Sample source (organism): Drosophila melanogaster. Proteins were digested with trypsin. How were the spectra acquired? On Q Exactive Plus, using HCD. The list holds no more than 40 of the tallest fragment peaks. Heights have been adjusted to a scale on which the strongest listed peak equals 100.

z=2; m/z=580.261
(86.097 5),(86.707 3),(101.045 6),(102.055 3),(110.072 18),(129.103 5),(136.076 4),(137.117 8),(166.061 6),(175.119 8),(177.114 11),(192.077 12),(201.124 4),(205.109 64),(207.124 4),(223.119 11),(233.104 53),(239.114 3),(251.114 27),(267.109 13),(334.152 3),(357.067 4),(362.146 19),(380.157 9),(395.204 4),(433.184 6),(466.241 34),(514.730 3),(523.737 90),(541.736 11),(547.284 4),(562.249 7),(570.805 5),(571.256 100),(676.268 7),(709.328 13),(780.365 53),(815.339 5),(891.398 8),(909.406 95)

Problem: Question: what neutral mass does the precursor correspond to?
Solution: Using (m/z − 1.00728) × 2, the mass is 1158.507 Da.

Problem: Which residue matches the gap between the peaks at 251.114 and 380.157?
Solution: A residue mass of 129.043, that of glutamate (E), matches the observed gap of 129.043.

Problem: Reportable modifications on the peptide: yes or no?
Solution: Yes, the following: acetylation on the N-terminus.

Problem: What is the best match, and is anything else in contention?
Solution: [Acetyl]-AHEAQDAGYR
Match probability: 85%

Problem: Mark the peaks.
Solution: 175.119 (y1) | 395.204 (y3) | 466.241 (y4) | 709.328 (y6) | 780.365 (y7) | 909.406 (y8) | 523.737 (y9++) | 251.114 (b2) | 380.157 (b3) | 891.398 (y8-H2O) | 514.730 (y9-H2O++) | 233.104 (b2-H2O) | 362.146 (b3-H2O) | 433.184 (b4-H2O) | 676.268 (b6-H2O) | 223.119 (a2) | 571.256 (p-H2O++) | 239.114 (internal HE-CO) | 267.109 (internal HE) | 102.055 (imm E) | 110.072 (imm H) | 136.076 (imm Y)

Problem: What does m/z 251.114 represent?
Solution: The peak at m/z 251.114 is the ion b2, which here means the first 2 residues (AH), charge 1+.